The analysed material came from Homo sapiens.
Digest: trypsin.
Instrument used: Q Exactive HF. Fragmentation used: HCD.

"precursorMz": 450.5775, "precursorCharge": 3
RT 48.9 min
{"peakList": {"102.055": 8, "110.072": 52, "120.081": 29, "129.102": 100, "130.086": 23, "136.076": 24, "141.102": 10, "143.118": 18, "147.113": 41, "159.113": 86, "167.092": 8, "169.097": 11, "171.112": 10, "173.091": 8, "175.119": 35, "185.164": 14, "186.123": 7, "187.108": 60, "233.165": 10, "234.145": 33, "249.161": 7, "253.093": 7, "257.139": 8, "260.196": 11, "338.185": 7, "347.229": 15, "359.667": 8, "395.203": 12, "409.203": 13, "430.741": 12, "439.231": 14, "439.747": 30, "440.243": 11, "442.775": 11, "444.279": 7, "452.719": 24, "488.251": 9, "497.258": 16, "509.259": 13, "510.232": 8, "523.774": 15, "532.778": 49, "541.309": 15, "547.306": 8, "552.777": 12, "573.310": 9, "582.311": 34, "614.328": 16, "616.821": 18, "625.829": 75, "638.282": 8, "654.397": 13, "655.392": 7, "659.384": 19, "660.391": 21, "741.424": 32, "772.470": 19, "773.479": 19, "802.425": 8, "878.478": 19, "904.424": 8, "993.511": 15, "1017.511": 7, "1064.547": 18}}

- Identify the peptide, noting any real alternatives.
  VSVADHSLH[Carbamidomethyl]LSK [90%]

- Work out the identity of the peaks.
  129.10 y1-H2O, 159.11 a2, 625.83 y11^2+, 187.11 b2, 110.07 imm. H, 532.78 y9^2+, 147.11 y1, 582.31 y10^2+, 234.15 y2, 741.42 y6, 439.75 y7^2+, 130.09 y1-NH3, 878.48 y7, 616.82 y11-H2O^2+, 143.12 internal VA-CO, 1064.55 y9, 497.26 y8^2+, 523.77 y9-H2O^2+, 993.51 y8, 541.31 y4, 347.23 y3, 654.40 y5, 395.20 internal SLH[Carbamidomethyl], 430.74 y7-H2O^2+, 169.10 b2-H2O, 171.11 internal VA, 488.25 y8-H2O^2+, 573.31 y10-H2O^2+, 253.09 internal DH, 338.19 internal HSL

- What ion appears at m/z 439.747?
  It is y7^2+ at m/z 439.747: the last 7 residues (HSLHLSK), charge 2+.